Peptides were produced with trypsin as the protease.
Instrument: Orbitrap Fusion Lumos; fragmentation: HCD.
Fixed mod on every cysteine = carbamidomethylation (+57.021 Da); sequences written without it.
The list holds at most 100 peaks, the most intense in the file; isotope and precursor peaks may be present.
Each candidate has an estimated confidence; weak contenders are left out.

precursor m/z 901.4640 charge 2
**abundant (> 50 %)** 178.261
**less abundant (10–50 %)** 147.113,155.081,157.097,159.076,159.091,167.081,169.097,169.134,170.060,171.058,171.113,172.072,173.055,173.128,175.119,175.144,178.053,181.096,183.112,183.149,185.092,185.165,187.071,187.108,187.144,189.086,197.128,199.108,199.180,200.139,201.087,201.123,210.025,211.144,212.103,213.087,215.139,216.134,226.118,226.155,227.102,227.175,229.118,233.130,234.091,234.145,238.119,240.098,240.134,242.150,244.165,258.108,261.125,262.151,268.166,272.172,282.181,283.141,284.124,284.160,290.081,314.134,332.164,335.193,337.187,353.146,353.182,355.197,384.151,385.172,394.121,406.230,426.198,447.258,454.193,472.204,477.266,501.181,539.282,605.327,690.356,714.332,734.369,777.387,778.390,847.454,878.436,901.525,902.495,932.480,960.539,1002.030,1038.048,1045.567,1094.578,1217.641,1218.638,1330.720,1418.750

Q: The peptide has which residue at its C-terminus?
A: Lysine [K].

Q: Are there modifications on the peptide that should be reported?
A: The answer is no.

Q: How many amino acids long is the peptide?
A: Number of residues: 17.

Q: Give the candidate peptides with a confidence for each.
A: TPDASIEQLLEQAATSK (99%)

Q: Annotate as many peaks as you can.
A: y1 at 147.113, a2 at 171.113, b2-H2O at 181.096, b2 at 199.108, y2-H2O at 216.134, y2 at 234.145, int. PDA at 284.124, b3 at 314.134, y3 at 335.193, b4 at 385.172, y4 at 406.230, b5-H2O at 454.193, b5 at 472.204, y5 at 477.266, y6 at 605.327, b7 at 714.332, y7 at 734.369, y8 at 847.454, y9 at 960.539, y11 at 1217.641, y11 isotope at 1218.638, y12 at 1330.720

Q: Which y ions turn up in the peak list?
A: y1, y2, y3, y4, y5, y6, y7, y8, y9, y11 and y12.